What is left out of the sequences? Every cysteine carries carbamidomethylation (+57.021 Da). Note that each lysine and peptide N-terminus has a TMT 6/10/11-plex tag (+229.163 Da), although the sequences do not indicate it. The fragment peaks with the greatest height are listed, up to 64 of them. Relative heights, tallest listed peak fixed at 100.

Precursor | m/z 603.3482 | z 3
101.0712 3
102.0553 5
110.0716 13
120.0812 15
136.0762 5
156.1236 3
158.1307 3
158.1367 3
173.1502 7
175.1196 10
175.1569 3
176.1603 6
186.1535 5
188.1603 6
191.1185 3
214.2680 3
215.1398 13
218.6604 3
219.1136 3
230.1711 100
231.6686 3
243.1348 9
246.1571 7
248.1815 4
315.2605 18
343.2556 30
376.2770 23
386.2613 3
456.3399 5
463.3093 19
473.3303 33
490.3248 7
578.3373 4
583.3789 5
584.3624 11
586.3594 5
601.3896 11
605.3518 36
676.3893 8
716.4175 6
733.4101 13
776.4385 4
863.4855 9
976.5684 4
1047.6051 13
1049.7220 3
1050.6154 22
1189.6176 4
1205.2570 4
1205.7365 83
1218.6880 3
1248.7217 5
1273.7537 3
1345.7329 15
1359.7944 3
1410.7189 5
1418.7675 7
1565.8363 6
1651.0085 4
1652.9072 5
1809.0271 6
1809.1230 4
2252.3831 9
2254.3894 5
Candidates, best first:
1. LFGEVTRPTN(+0.98)SK - very high, 99%
Formula: C75[13C]8H136N18[15N]2O24
Mass error: -1.0 ppm
Source protein: Small ribosomal subunit protein mS33 (MRPS33, Q9Y291)
Location: 18-29
Protein's organism: Homo sapiens
Marked peaks: E immonium (102.0553), F immonium (120.0812), cleaved tag (230.1711), a_1 (315.2605), b_1 (343.2556), y_1 (376.2770), y_2 (463.3093), b_2 (490.3248), y_3 (578.3373), b_4 (676.3893), y_5 (776.4385), b_10 (1345.7329)

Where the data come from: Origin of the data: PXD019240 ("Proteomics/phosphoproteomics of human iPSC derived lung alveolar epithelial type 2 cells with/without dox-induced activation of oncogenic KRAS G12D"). Source organism: Homo sapiens. Sample conditions: strain: iPSC line with NKX2-1 GFP and SFTPC tdTomato reporters; material: iPSC-derived alveolar epithelial type 2 cells; genotype: doxycycline-inducible KRAS G12D in AAVS1; extract: whole proteome; tmt mix: doxycycline vs vehicle. The proteins were cleaved with trypsin. The peptides were measured on Q Exactive HF-X. Charge deconvolution was applied to those fragments whose charge was readable.